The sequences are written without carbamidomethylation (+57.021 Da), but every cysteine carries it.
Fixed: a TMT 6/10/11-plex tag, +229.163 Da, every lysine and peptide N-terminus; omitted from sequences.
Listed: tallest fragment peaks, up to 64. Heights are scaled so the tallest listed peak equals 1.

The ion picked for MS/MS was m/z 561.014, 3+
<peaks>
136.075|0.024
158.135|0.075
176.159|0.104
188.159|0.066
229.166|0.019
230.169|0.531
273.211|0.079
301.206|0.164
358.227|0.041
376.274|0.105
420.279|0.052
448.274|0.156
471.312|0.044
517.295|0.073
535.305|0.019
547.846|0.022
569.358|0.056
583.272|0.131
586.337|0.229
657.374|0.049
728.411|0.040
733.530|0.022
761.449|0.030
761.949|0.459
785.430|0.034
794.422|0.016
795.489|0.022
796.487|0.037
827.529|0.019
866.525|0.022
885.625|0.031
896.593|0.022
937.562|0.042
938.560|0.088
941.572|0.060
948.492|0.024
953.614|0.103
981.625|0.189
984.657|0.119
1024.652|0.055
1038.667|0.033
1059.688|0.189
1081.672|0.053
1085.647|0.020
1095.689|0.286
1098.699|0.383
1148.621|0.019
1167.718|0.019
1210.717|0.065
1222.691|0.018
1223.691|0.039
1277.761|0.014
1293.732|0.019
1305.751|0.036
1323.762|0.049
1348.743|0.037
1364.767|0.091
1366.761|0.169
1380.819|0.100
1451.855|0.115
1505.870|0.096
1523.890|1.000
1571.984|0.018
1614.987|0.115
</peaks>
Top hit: AGLDAAGYKK
How sure: very high, 99%
Backbone bonds with an ion: 9 of 9
Protein: Hcy-binding domain-containing protein (NEMVEDRAFT_v1g236455, A7RLS1)
Residues: 227-236
Organism: Nematostella vectensis
Peak labels:
230.17 tag ion
1095.69 y(6)+
586.34 b(4)+
301.21 b(1)+
376.27 y(1)+
953.61 y(4)+
1380.82 y(9)+
273.21 a(1)+
1210.72 y(7)+
1024.65 y(5)+
657.37 b(5)+
471.31 b(3)+
358.23 b(2)+
728.41 b(6)+
1305.75 b(9)+
785.43 b(7)+
136.08 Y immonium
948.49 b(8)+
896.59 y(3)+
733.53 y(2)+
1277.76 a(9)+

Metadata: Source organism: Nematostella vectensis. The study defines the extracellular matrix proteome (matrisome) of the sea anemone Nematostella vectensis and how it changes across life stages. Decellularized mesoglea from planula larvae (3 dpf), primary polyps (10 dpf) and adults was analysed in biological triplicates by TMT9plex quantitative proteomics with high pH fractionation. Enzyme used for proteolysis: trypsin. Run on Q Exactive.